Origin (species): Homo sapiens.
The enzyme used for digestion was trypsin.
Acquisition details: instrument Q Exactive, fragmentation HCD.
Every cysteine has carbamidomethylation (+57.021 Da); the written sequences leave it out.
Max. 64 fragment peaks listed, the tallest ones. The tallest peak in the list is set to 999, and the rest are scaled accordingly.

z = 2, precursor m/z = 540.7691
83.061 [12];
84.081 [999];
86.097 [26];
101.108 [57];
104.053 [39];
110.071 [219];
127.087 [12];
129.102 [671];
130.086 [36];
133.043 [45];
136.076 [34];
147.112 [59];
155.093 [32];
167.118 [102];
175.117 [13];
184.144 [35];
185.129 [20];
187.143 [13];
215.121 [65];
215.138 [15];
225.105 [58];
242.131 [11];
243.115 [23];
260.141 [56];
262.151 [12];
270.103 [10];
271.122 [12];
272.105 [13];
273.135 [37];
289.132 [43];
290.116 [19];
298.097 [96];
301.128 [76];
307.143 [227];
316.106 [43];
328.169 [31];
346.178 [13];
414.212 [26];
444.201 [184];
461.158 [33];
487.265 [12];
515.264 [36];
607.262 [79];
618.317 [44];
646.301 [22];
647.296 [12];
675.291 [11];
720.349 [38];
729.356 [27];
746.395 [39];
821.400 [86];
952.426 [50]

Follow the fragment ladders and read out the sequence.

Taking the precursor at m/z 540.7691 with its charge of 2+, we get a neutral mass of 1079.524 Da.

Take water plus a proton (19.018) as the start and read the y series from the C-terminus:
y1 147.112: +128.094 = K
y2 307.143: +160.031 = C(+57.02)
y3 444.201: +137.058 = H
y4 607.262: +163.061 = Y
y5 720.349: +113.087 = L/I
y6 821.400: +101.051 = T
y7 952.426: +131.026 = M
Subtracting the last y ion from MH+: 128.10 = K

The sequence assigned to this spectrum is KMTLYHCK, and its computed mass is 1079.526 Da. The mass differences alone cannot distinguish L from I.

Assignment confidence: 99%
Fragment annotation: 147.112 is y1, 307.143 is y2, 444.201 is y3, 607.262 is y4, 720.349 is y5, 821.400 is y6, 952.426 is y7, 260.141 is b2, 129.102 is y1-H2O, 130.086 is y1-NH3, 289.132 is y2-H2O, 290.116 is y2-NH3, 242.131 is b2-H2O, 243.115 is b2-NH3, 101.108 is a1, 328.169 is int(MTL-H2O), 346.178 is int(MTL), 414.212 is int(LYH), 461.158 is int(YHC), 84.081 is K-NH3 immonium, 86.097 is L/I immonium, 104.053 is M immonium, 110.071 is H immonium, 133.043 is C(cam) immonium, 136.076 is Y immonium